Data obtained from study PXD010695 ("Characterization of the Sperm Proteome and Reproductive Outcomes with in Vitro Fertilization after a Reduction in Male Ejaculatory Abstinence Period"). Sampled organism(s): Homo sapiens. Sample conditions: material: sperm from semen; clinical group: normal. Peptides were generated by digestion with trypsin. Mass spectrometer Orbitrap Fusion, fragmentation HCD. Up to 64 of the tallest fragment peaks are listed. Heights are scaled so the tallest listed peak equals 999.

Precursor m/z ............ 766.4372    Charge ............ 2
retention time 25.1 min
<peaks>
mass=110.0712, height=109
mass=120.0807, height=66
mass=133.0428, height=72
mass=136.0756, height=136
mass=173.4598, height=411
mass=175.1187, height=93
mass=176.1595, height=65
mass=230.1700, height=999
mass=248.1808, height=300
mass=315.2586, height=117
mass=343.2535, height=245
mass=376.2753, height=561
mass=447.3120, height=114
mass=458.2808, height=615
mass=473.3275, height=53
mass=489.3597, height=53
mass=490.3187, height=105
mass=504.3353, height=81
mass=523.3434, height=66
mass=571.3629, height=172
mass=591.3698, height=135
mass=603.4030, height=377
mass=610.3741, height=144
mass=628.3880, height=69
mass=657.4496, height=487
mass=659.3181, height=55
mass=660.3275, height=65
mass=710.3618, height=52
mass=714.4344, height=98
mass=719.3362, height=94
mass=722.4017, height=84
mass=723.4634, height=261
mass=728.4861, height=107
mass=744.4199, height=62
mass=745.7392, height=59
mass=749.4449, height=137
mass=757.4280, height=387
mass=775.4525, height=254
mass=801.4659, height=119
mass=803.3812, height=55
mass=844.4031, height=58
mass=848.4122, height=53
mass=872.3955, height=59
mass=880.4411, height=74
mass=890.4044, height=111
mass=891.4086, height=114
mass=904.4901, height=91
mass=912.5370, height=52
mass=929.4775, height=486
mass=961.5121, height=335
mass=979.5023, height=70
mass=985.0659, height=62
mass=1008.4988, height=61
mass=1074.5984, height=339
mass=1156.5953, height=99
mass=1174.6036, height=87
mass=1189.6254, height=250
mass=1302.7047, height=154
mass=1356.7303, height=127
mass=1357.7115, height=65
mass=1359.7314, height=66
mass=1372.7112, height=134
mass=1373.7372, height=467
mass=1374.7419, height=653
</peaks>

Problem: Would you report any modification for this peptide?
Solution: Yes, report a TMT 6/10/11-plex tag on the N-terminus and a TMT 6/10/11-plex tag on K10.

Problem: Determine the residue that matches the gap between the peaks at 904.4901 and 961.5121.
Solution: Gap of 57.0220 observed, consistent with residue mass 57.0215 for glycine (G).

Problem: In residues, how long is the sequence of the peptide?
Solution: Number of residues: 10.

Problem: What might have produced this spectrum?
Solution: (tmt)-LDLGEGDLNK(tmt) - 99%

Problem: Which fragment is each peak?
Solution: 230.1700 [cleaved tag], 315.2586 [a_1], 343.2535 [b_1], 376.2753 [y_1], 458.2808 [b_2], 490.3187 [y_2], 571.3629 [b_3], 603.4030 [y_3], 610.3741 [b_4-H2O], 628.3880 [b_4], 757.4280 [b_5], 775.4525 [y_5], 904.4901 [y_6], 929.4775 [b_7], 961.5121 [y_7], 1074.5984 [y_8], 1156.5953 [b_9], 1189.6254 [y_9]

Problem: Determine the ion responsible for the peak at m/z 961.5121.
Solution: m/z 961.5121: y_7, the last 7 residues (GEGDLNK), charge 1+.

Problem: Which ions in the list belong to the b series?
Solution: b1, b2, b3, b4, b5, b7 and b9.